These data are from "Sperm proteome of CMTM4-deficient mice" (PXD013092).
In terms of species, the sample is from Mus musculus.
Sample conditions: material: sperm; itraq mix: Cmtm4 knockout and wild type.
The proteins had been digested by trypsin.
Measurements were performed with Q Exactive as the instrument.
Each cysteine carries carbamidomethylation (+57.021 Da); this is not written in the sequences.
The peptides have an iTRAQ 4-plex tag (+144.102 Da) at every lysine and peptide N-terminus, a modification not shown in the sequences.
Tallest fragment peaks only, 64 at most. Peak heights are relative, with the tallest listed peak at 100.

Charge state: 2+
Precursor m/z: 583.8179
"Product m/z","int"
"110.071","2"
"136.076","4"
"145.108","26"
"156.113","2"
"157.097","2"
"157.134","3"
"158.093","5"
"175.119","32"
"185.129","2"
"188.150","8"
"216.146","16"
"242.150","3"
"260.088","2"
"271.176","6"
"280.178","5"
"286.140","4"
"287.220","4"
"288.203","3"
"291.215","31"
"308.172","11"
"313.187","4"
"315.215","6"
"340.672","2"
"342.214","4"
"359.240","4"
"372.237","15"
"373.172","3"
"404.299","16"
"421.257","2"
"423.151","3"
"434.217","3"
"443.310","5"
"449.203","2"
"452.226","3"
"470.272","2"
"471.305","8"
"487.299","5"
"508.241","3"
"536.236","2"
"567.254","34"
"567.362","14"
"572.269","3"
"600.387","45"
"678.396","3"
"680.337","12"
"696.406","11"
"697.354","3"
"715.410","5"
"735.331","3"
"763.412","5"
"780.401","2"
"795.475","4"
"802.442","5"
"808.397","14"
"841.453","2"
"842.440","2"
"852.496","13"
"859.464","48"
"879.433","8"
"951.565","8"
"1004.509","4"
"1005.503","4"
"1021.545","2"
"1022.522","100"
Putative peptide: YGSDLQAIR, very strong
Mods: only the fixed ones; Calculated mass: 1165.6213 Da; Error: -0.1 ppm; Intensity explained: 50%; Bonds covered: 8 of 8; Protein match: Dynein axonemal heavy chain 17 (Dnah17, Q69Z23); Position in protein: 3440-3448; Species: Mus musculus; Observed mass: 1165.621 Da; Order not shown by the fragments: none
Fragment annotation: 175.119 is y1, 288.203 is y2, 359.240 is y3, 487.299 is y4, 600.387 is y5, 715.410 is y6, 802.442 is y7, 859.464 is y8, 308.172 is b1, 452.226 is b3, 567.254 is b4, 680.337 is b5, 808.397 is b6, 879.433 is b7, 158.093 is y1-NH3, 271.176 is y2-NH3, 342.214 is y3-NH3, 470.272 is y4-NH3, 841.453 is y8-H2O, 842.440 is y8-NH3, 434.217 is b3-H2O, 280.178 is a1, 780.401 is a6, 157.134 is int(AI-CO), 185.129 is int(AI), 242.150 is int(LQ), 260.088 is int(GSD), 313.187 is int(LQA), 373.172 is int(GSDL), 136.076 is imm Y, 145.108 is tag ion